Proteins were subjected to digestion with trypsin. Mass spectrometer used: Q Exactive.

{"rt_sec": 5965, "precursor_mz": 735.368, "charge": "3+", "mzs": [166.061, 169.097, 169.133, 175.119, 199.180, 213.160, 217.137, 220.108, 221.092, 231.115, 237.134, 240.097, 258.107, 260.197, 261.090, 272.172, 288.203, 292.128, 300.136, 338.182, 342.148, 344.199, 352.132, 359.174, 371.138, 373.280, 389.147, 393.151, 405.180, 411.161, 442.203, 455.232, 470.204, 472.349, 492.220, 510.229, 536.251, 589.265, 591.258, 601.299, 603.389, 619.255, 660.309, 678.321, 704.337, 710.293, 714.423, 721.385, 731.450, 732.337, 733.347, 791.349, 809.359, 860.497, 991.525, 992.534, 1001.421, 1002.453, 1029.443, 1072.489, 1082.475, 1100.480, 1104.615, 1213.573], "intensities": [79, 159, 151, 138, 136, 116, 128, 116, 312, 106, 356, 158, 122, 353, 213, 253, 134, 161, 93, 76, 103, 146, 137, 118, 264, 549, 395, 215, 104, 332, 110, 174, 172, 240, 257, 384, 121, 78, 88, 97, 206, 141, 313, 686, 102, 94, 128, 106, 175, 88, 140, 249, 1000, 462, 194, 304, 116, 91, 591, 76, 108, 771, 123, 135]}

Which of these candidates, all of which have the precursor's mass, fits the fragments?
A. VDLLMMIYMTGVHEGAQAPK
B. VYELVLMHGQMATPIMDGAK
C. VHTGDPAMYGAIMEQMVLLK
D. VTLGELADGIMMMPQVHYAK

The answer is C, VHTGDPAMYGAIMEQMVLLK. Matched b and y fragment ions: 0 for A, 0 for B, 17 for C and 0 for D.

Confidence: 0.99
Annotated peaks: b8 (809.36), b11 (1100.48), b7 (678.32), b10 (1029.44), y3 (373.28), y7 (860.50), internal-MEQ (389.15), b5 (510.23), b2 (237.13), y2 (260.20), internal-HTGD (411.16), b7-H2O (660.31), internal-YG (221.09), internal-MEQ-H2O (371.14), b5-H2O (492.22), b8-H2O (791.35), y4 (472.35), internal-ME (261.09), y5 (603.39), y8 (991.53), y6 (731.45), internal-YGA (292.13), internal-PA (169.10), internal-EQ-H2O (240.10), internal-MVL (344.20), internal-MYG (352.13), b12 (1213.57), y6-NH3 (714.42), y9 (1104.62), internal-EQ (258.11), internal-QMV (359.17), internal-VL (213.16), b11-H2O (1082.48), internal-MV (231.12), b8²⁺ (405.18), internal-PAM (300.14), internal-PAMYGA (591.26), b3 (338.18), a11 (1072.49)